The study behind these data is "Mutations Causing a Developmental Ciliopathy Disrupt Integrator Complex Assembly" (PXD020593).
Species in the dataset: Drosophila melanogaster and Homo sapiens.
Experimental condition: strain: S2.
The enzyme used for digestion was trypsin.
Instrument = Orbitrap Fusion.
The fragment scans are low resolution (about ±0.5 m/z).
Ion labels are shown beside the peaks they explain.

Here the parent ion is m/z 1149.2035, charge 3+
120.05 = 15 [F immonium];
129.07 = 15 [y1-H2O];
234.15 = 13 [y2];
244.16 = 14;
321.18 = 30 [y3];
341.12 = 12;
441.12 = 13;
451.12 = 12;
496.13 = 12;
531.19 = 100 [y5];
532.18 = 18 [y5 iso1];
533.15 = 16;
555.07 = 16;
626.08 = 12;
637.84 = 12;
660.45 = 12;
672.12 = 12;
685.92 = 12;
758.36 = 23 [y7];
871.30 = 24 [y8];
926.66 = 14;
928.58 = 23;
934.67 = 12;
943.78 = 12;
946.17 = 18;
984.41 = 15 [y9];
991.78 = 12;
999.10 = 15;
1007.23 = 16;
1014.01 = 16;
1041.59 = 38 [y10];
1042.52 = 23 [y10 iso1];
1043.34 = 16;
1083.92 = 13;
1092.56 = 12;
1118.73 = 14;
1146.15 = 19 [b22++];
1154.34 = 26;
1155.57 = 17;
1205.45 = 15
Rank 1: SKSEEDSADGFDSSMGANFDDVLGLLNIPISSK
Match confidence: 0.90
Also possible: none in contention
Modified residues: none | Molecular formula: C146H229N37O57S | Theoretical neutral mass: 3444.5879 Da | Precursor error: +0.2 ppm | Intensity explained: 45% | Protein match: Transcription elongation factor B polypeptide 3 (EloA, Q9VCP0) | Protein positions: 272-304 | Taxon: Drosophila melanogaster | Stretches of unproven order: S1-V22, N27-I28, P29-I30, S32-K33